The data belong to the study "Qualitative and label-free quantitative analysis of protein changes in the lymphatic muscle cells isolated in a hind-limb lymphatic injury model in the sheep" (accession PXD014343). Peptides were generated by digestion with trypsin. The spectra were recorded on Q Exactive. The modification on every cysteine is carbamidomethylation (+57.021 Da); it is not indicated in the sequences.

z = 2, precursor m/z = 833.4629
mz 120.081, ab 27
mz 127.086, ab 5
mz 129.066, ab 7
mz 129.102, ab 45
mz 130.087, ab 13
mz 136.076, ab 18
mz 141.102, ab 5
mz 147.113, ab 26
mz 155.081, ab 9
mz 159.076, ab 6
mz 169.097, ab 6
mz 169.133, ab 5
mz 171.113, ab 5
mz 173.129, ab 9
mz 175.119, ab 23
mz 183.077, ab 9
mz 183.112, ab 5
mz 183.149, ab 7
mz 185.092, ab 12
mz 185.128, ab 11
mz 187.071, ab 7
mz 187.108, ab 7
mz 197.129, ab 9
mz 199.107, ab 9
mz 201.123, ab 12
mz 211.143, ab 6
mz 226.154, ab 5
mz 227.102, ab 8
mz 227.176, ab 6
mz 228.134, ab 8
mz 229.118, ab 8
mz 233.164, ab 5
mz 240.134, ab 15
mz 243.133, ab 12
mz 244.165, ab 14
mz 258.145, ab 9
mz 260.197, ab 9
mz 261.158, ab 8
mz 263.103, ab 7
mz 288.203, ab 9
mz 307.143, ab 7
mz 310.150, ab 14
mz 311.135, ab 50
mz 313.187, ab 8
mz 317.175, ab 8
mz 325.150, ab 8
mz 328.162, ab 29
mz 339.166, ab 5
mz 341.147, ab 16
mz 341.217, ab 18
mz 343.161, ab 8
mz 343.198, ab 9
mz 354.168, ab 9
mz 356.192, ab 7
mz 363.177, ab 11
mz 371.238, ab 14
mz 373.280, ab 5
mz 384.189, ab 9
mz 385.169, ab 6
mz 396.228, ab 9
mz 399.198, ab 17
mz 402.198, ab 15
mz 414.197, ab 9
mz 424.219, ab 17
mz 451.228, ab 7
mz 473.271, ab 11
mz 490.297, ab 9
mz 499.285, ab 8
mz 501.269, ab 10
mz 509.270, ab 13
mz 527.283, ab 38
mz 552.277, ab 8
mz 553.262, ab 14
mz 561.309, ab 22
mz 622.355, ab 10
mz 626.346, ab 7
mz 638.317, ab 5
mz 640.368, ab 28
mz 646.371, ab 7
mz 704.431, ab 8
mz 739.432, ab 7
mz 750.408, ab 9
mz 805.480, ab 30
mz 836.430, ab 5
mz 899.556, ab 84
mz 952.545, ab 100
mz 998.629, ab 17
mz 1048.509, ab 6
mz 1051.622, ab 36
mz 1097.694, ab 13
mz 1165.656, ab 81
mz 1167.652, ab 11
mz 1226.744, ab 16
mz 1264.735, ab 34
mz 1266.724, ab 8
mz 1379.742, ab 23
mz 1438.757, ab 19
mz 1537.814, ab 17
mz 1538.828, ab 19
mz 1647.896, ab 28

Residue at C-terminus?
Residue: arginine (R).

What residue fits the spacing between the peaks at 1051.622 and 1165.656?
Gap: 114.034 | Match: asparagine (N) | Residue mass: 114.043

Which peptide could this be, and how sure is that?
{"KGTDVNVFTTILTTR": "almost certain, 99%"}

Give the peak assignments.
ion	m/z
immonium F	120.081
b2-17	169.097
y1	175.119
int. VNV	313.187
b4-18	384.189
b4-17	385.169
b4	402.198
y4-17	473.271
y4	490.297
b5	501.269
y6	704.431
y7	805.480
y8	952.545
y9	1051.622
y10	1165.656
y11	1264.735
y12	1379.742
y14	1537.814
y14 M+1	1538.828
Probable second peptide in the scan: QAQIEVVPSASALIIK, 2+, precursor 833.99. Ions: y1 147.113, y2 260.197, b3 328.162, y3 373.280, y9 899.556, y10 998.629, y11 1097.694